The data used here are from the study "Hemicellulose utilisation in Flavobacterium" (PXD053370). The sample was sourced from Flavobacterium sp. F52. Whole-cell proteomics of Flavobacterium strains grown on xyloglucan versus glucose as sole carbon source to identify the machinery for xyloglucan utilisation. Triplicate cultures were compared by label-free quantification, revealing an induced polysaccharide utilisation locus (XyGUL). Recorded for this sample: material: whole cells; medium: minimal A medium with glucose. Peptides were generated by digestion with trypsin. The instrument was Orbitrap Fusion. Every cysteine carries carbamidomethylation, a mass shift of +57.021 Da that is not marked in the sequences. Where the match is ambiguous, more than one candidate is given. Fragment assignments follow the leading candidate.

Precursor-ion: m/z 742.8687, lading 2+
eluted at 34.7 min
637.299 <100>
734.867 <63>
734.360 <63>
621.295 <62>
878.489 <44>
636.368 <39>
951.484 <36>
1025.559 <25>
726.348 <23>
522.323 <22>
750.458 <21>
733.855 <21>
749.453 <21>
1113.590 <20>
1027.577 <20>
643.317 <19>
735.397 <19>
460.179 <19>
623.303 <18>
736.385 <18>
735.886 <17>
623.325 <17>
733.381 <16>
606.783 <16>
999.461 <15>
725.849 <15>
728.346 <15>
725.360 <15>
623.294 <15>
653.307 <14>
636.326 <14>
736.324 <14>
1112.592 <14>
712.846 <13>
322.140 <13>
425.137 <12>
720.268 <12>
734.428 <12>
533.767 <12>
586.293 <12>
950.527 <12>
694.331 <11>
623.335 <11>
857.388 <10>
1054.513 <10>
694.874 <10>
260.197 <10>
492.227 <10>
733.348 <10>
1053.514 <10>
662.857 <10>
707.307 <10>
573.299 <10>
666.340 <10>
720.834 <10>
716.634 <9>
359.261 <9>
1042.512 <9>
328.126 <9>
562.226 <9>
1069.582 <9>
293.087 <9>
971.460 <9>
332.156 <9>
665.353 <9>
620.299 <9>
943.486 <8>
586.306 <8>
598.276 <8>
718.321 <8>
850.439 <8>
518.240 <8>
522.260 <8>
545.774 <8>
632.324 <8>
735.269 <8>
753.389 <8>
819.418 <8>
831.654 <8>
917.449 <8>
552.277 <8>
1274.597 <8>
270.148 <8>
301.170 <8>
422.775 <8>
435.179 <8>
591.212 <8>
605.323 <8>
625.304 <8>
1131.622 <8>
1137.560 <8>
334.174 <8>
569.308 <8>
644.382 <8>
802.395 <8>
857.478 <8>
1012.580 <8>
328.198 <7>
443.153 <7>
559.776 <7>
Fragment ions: 260.197 y2; 359.261 y3; 522.323 y4; 636.368 y5; 749.453 y6; 878.489 y7; 1025.559 y8; 1112.592 y9; 460.179 b5; 605.323 y10-17^2; 443.153 b5-17; 733.855 p-18^2; 734.360 p-17^2; 734.867 p-17^2 13C
ID: GSNNSFEINYVIK, almost certain
Theoretical neutral mass: 1483.7307 Da; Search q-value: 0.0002; Precursor neutral mass: 1483.723 Da